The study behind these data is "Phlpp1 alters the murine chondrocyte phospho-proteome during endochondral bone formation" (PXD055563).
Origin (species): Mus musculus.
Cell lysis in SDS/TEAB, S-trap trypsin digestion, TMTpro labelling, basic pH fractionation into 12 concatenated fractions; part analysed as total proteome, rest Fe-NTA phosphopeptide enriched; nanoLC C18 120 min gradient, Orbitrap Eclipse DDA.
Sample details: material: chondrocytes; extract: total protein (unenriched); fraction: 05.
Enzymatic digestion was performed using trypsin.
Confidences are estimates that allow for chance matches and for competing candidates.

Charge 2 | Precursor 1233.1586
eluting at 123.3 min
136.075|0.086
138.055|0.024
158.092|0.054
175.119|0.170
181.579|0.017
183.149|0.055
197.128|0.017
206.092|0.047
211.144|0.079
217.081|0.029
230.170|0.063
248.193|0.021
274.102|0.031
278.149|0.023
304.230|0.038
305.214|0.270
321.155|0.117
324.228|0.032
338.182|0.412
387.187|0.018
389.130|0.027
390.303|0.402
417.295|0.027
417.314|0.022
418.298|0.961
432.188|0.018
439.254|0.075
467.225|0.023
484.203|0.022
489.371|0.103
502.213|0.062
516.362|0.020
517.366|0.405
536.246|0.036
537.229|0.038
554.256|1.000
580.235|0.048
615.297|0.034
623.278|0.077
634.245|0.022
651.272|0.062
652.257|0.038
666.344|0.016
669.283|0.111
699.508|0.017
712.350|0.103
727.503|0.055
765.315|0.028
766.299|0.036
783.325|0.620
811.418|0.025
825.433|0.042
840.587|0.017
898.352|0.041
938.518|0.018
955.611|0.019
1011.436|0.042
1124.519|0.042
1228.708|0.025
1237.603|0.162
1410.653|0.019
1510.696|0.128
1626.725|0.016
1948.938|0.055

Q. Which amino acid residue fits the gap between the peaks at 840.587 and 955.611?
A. The distance between the peaks is 115.024, which fits the residue mass of aspartate (D), 115.027.

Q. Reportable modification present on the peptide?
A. Yes, the peptide has a TMTpro tag on the N-terminus and deamidation on N16.

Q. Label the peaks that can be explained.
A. 175.12: y1+, 338.18: y2+, 467.23: y3+, 554.26: y4+, 669.28: y5+, 783.33: y7+, 898.35: y8+, 1011.44: y9+, 1124.52: y10+, 1237.60: y11+, 1510.70: y14+, 1948.94: y18+, 418.30: b1+, 517.37: b2+, 727.50: b4+, 840.59: b5+, 955.61: b6+, 1228.71: b9+, 158.09: y1-NH3+, 321.16: y2-NH3+, 536.25: y4-H2O+, 537.23: y4-NH3+, 651.27: y5-H2O+, 652.26: y5-NH3+, 765.32: y7-H2O+, 766.30: y7-NH3+, 390.30: a1+, 489.37: a2+, 699.51: a4+, 183.15: internal-PL-CO, 197.13: internal-VP, 211.14: internal-PL, 217.08: internal-DT, 274.10: internal-DTG, 324.23: internal-PLL, 387.19: internal-LDTG, 389.13: internal-DTGD, 439.25: internal-PLLD, 136.08: imm Y, 305.21: tag ion

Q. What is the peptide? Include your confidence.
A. [TMTpro]-LVPLLDTGDIIIDGGN[Deamidated]SEYR
Reliability: high, 99%

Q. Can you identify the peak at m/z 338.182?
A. m/z 338.182 = y2+; the last 2 residues (YR), charge 1+.

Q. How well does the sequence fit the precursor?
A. A theoretical m/z of 1233.1584 puts the error at +0.2 ppm.

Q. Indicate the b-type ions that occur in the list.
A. b1, b2, b4, b5, b6 and b9.